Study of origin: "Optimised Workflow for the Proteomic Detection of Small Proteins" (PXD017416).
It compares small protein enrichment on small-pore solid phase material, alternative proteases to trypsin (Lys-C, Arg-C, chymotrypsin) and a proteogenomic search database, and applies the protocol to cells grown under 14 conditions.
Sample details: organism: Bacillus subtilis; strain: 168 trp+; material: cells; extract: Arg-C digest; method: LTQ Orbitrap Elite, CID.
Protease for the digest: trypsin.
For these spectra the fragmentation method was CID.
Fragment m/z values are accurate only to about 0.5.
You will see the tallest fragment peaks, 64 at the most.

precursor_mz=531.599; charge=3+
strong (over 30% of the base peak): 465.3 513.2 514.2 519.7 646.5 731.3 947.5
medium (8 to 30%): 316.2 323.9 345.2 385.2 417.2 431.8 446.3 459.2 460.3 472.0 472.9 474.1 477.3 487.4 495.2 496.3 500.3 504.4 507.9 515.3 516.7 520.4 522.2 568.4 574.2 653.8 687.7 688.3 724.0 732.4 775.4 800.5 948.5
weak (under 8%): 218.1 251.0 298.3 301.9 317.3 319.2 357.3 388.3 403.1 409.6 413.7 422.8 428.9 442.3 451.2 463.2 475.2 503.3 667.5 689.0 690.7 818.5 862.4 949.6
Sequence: NPNEIYSEISEVAK - very high
Modified residues: none
Calculated monoisotopic mass: 1591.7730 Da
Matched intensity: 47%
Backbone bonds with an ion: 7 of 13
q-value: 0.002
Neutral mass: 1591.775 Da
Residues the ladder does not order: N1-I5, I9-S10, E11-V12
Explained peaks: 218.1: y2 +AK, 446.3: y4 +EV, 646.5: y6 +IS, 323.9: y6 2+, 775.4: y7 +E, 388.3: y7 2+, 862.4: y8 +S, 431.8: y8 2+, 513.2: y9 2+ +Y, 568.4: b5, 731.3: b6 +Y, 818.5: b7 +S, 947.5: b8 +E, 574.2: b10 2+ +IS, 688.3: b12 2+ +EV, 724.0: b13 2+ +A, 422.8: y8-H2O 2+, 800.5: b7-H2O, 465.3: b8-H2O 2+, 732.4: b6 isotope, 948.5: b8 isotope